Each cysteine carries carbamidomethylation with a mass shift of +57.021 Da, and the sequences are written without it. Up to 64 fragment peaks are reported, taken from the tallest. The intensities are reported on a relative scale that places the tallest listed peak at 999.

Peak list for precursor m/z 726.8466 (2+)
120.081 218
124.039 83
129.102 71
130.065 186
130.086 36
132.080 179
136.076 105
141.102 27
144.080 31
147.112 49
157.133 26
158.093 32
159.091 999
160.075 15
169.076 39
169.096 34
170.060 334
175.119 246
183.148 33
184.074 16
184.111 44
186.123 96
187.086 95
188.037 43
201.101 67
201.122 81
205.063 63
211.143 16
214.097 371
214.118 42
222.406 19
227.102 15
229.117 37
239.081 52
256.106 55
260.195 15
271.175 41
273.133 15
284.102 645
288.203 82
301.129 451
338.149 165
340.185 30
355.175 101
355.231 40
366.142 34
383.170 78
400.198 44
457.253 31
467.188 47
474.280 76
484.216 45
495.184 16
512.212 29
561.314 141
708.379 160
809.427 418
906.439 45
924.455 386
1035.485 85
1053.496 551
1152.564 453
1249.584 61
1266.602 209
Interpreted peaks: 120.081: imm F | 158.093: y1-NH3 | 159.091: imm W | 175.119: y1 | 186.123: NV-CO internal | 201.122: VE-CO internal | 214.118: NV internal | 229.117: VE internal | 271.175: y2-NH3 | 273.133: a2 | 284.102: b2-NH3 | 288.203: y2 | 301.129: b2 | 383.170: b3-NH3 | 400.198: b3 | 457.253: y3-NH3 | 474.280: y3 | 512.212: b4-NH3 | 561.314: y4 | 708.379: y5 | 809.427: y6 | 906.439: y7-H2O | 924.455: y7 | 1035.485: y8-H2O | 1053.496: y8 | 1152.564: y9 | 1249.584: y10-NH3 | 1266.602: y10
Best match: WNVEDTFSWLR
Reliability: near certain
Mods: none; Theoretical neutral mass: 1451.6834 Da; Error: -3.2 ppm; Bond coverage: 10 of 10; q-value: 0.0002; Protein match: mRNA (2'-O-methyladenosine-N(6)-)-methyltransferase (Pcif1, P59114); Residues: 313-323; Species: Mus musculus; Precursor neutral mass: 1451.679 Da; Order taken from the database: none

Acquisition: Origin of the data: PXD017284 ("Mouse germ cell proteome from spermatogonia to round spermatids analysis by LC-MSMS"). Taxon: Mus musculus. Sample conditions: material: male germ cells; fraction: fraction 4. The sample was digested using trypsin. Fragmentation was carried out by HCD, with Q Exactive HF as the instrument.